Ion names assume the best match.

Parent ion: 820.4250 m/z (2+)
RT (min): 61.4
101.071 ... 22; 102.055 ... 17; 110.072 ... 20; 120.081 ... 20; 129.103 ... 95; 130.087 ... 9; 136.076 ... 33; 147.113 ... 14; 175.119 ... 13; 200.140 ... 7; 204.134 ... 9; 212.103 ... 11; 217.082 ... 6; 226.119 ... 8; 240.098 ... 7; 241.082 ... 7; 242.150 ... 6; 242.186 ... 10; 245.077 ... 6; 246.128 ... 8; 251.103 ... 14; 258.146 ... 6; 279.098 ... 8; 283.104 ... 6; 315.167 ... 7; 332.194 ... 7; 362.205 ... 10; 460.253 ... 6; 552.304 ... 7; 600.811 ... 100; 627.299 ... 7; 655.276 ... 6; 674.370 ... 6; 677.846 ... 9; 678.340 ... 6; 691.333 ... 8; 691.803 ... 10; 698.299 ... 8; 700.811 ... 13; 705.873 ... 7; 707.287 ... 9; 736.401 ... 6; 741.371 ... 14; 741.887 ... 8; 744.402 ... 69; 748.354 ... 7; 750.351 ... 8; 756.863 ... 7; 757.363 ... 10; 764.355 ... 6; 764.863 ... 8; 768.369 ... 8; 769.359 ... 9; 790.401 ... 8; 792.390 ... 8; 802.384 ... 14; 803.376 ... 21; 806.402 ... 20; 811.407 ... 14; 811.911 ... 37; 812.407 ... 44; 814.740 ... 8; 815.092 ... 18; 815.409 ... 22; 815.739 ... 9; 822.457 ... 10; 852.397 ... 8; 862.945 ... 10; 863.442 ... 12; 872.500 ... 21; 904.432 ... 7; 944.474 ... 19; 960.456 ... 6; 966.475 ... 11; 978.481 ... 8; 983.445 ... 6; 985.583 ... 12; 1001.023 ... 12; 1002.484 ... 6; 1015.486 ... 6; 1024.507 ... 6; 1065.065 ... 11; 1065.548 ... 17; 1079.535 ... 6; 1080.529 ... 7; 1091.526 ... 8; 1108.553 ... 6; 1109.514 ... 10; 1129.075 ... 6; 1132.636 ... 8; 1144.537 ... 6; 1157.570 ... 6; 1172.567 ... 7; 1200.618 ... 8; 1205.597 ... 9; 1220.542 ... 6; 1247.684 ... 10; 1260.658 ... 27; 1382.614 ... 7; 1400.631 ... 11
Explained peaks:
175.119 y1 +R
744.402 y7
872.500 y8 +K
985.583 y9 +L
1132.636 y10 +F
1247.684 y11 +D
705.873 y12^2 +Y
655.276 b6
768.369 b7 +L
212.103 b3-H2O
750.351 b7-H2O
1205.597 b11-NH3
811.911 parent-NH3^2
258.146 internal TVG
101.071 imm(Q)
120.081 imm(F)
136.076 imm(Y)
812.407 parent-NH3^2+i
Peptide: GTAYDFLKPQTVGSR
Conf.: very strong
Molecular formula: C73H114N20O23
Error: -0.7 ppm
Bond coverage: 7 of 14
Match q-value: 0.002

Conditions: The sample: material: tempeh; extract: SDS lysate, S-Trap tryptic peptides. Digestion was done with trypsin. The mass spectrometer used was Orbitrap Exploris 480, with HCD as the fragmentation method.